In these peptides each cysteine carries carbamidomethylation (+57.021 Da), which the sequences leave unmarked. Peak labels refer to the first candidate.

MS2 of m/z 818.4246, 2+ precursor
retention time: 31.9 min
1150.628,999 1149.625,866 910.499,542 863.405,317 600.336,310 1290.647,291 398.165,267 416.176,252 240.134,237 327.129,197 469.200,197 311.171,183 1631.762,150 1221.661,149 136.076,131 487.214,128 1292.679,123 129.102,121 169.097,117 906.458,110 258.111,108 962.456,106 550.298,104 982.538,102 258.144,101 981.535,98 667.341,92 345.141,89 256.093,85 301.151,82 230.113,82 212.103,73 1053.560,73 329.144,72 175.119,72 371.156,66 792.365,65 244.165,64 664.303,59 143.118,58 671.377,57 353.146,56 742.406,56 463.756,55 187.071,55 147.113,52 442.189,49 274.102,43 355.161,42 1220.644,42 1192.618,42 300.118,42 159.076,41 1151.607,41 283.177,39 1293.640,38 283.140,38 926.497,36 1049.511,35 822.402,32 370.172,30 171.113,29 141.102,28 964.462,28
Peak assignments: 147.113 is y1 +K, 244.165 is y2 +P, 600.336 is y6, 671.377 is y7 +A, 742.406 is y8 +A, 910.499 is y10 +PA, 981.535 is y11 +A, 1149.625 is y13 +PA, 187.071 is b2 +DA, 274.102 is b3 +S, 345.141 is b4 +A, 416.176 is b5 +A, 487.214 is b6 +A, 129.102 is y1-H2O, 256.093 is b3-H2O, 327.129 is b4-H2O, 398.165 is b5-H2O, 469.200 is b6-H2O, 159.076 is a2, 141.102 is int. AP-CO, 169.097 is int. AP, 212.103 is int. ASA-H2O, 230.113 is int. ASA, 240.134 is int. AAP, 301.151 is int. ASAA, 311.171 is int. AAAP, 982.538 is y11 iso1, 1150.628 is y13 iso1
Peptide candidates:
- DASAAAPAAPAAAPTSAPK 0.99
Modifications: none | Chemical formula: C70H114N20O25 | Intensity explained: 65% | Backbone bonds with an ion: 12 of 18 | Species: Sordaria macrospora | Specificity: one end was not made by the enzyme | Residues the ladder does not order: D1-A2, P7-A8, P10-A11, P14-A17

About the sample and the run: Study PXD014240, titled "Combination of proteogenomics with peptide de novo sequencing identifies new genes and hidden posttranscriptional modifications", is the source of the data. In terms of species, the sample is from Sordaria macrospora. Sample details: strain: R19027 (wild type); genotype: wild type; genome: PRJNA391581; material: mycelium; time: 7 days; medium: BMM liquid medium; method: trypsin digestion, pH 8. The sample was digested using trypsin.